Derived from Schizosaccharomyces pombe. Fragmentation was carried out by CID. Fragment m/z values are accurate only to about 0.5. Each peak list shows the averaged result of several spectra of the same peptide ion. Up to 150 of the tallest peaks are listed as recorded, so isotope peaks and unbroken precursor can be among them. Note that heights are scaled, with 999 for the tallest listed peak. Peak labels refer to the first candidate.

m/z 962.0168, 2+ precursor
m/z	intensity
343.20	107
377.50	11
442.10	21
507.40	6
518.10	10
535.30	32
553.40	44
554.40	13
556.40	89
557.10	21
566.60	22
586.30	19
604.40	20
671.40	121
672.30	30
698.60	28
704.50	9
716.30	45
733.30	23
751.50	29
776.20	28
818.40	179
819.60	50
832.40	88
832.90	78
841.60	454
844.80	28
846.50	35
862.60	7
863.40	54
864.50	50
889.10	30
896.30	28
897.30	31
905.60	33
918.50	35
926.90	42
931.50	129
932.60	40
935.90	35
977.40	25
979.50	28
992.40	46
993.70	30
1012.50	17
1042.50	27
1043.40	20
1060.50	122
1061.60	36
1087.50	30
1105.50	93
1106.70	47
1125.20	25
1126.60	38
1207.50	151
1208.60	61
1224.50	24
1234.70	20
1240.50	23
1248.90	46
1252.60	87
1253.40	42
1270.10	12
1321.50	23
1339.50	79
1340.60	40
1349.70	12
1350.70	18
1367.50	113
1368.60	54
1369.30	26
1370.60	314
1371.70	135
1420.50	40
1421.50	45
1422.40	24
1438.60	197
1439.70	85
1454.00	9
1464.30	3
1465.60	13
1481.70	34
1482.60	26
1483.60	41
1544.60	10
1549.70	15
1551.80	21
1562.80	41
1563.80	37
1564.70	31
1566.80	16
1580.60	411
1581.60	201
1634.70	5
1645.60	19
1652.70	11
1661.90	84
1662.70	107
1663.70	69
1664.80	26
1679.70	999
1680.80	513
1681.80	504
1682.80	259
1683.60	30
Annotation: y3 +VPK (343.20), y4 +V (442.10), y5 +N (556.40), y6 +D (671.40), y7 +F (818.40), y8 +L (931.50), y9 +E (1060.50), y10 +F (1207.50), y10++ (604.40), y11 +Y (1370.60), y14 +PTI (1681.80), y14++ (841.60), y15++ +Q (905.60), b5 (553.40), b6 +Y (716.30), b7 +F (863.40), b8 +E (992.40), b9 +L (1105.50), b10 +F (1252.60), b11 +D (1367.50), b12 +N (1481.70), b13 +V (1580.60), b14 +V (1679.70), y9-H2O (1042.50), y14-H2O++ (832.40), b5-H2O (535.30), b7-NH3 (846.50), b9-H2O (1087.50), b10-H2O (1234.70), b13-H2O (1562.80), b14-H2O (1661.90), b14-NH3 (1662.70), b5 isotope (554.40), y6 isotope (672.30), y7 isotope (819.60), y8 isotope (932.60), y9 isotope (1061.60), b9 isotope (1106.70), y10 isotope (1208.60), b10 isotope (1253.40), b11 isotope (1368.60), y11 isotope (1371.70), b12 isotope (1482.60), b13 isotope (1581.60), b14-NH3 isotope (1663.70), b14 isotope (1680.80), y14 isotope (1682.80)
Best hit: IQPTIYFELFDNVVPK, probability 0.99
PTMs: none | Matched intensity: 78% | From protein: 40 kDa peptidyl-prolyl cis-trans isomerase (wis2, Q11004) | Order taken from the database: P3-I5, P15-K16